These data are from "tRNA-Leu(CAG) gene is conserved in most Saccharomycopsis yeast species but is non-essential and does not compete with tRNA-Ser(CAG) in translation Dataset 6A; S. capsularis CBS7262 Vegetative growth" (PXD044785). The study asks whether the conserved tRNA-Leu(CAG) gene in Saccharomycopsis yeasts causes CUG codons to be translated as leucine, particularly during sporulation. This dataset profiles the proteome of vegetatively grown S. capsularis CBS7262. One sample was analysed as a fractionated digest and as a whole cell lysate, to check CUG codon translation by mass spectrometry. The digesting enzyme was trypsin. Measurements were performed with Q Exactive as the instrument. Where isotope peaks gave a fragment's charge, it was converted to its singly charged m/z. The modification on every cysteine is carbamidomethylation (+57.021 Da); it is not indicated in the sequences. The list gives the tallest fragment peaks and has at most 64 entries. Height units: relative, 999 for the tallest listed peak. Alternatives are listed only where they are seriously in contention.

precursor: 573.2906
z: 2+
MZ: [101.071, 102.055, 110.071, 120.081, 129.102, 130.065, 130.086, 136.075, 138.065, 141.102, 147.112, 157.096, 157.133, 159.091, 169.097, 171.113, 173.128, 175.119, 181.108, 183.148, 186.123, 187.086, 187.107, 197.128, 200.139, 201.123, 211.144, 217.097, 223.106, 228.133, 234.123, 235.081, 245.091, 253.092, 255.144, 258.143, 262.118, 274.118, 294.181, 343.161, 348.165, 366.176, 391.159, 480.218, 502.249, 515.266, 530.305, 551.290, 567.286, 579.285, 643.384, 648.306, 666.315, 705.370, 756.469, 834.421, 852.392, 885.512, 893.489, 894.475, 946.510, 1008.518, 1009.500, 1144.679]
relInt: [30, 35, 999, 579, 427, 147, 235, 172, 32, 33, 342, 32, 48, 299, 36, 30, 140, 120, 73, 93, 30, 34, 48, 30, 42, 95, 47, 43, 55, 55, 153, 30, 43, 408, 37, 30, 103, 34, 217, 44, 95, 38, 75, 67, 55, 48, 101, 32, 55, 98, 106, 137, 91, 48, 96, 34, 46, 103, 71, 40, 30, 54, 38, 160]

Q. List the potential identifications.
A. HDLNVSWFK
Est. probability: 99%
Alternative assignments: none in contention

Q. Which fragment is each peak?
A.
110.071,imm(H)
120.081,imm(F)
129.102,y1-H2O
253.092,b2
147.112,y1
159.091,imm(W)
130.086,y1-NH3
294.181,y2
648.306,b6-H2O
579.285,b5
348.165,b3-H2O
666.315,b6
893.489,y7
480.218,b4
567.286,y4
228.133,LN internal
1008.518,y8
187.107,VS internal
852.392,b7
343.161,DLN internal
200.139,LN-CO internal
366.176,b3
169.097,VS-H2O internal
274.118,SW internal
551.290,a5
235.081,b2-H2O

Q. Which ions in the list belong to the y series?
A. y1, y2, y4, y7 and y8.

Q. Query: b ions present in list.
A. b2, b3, b4, b5, b6 and b7.

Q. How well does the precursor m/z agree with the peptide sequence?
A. The calculated m/z equals 573.2905; accordingly, the error equals +0.1 ppm.

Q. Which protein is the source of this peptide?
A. choline-phosphate cytidylyltransferase (DASC09_034470, A0AAV5QNE6, Saccharomycopsis crataegensis), residues 269 to 277.